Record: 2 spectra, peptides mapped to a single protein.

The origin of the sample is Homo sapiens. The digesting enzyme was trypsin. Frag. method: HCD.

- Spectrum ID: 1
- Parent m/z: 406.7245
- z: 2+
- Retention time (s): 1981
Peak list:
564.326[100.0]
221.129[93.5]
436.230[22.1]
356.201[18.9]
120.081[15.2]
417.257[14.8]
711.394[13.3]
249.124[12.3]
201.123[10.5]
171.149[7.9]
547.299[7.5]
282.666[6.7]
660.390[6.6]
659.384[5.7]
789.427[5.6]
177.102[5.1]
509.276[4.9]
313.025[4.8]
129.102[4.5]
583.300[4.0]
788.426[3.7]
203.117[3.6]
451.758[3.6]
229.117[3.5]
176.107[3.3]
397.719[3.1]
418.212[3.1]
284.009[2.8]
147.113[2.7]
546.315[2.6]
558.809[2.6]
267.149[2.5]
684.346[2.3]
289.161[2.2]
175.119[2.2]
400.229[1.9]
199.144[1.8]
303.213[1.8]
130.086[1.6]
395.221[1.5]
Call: TFFNRK
Est. probability: 0.99
Fragment annotation: {"immonium F": 120.081, "y1-H2O": 129.102, "y1-NH3": 130.086, "y1": 147.113, "a2": 221.129, "b2": 249.124, "y4++": 282.666, "y2": 303.213, "y5++": 356.201, "prec-H2O++": 397.719, "y3-NH3": 400.229, "y3": 417.257, "y4-H2O": 546.315, "y4-NH3": 547.299, "y4": 564.326, "y5": 711.394}

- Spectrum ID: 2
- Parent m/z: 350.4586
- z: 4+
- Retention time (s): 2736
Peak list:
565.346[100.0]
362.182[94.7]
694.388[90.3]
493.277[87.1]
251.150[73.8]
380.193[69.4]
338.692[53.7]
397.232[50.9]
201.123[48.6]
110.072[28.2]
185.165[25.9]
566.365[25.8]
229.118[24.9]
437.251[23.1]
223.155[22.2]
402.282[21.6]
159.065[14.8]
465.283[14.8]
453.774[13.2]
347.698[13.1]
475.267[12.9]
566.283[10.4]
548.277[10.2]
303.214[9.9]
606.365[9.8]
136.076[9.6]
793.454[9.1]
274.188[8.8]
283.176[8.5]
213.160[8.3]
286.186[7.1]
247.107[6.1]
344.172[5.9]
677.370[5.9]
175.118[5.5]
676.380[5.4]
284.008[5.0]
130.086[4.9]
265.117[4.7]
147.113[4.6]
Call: HLELLVEYVRK
Est. probability: 0.99
Fragment annotation: {"immonium H": 110.072, "y1-NH3": 130.086, "immonium Y": 136.076, "y1": 147.113, "internal LV-CO": 185.165, "internal VE-CO": 201.123, "internal LV": 213.160, "a2": 223.155, "internal VE": 229.118, "b2": 251.150, "y4++": 283.176, "y2-NH3": 286.186, "y2": 303.214, "y5-H2O++": 338.692, "y5++": 347.698, "b3-H2O": 362.182, "b3": 380.193, "y6++": 397.232, "y3": 402.282, "y7++": 453.774, "a4": 465.283, "b4-H2O": 475.267, "b4": 493.277, "y4": 565.346, "b5": 606.365, "y5-H2O": 676.380, "y5": 694.388, "y6": 793.454}

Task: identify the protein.
Ubiquinol-cytochrome c reductase complex assembly factor 1 (UQCC1, Q9NVA1).

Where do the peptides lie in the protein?
TFFNRK (233-238), HLELLVEYVRK (244-254).

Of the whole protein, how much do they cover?
The peptides cover 17 of the 299 residues, i.e. 6%.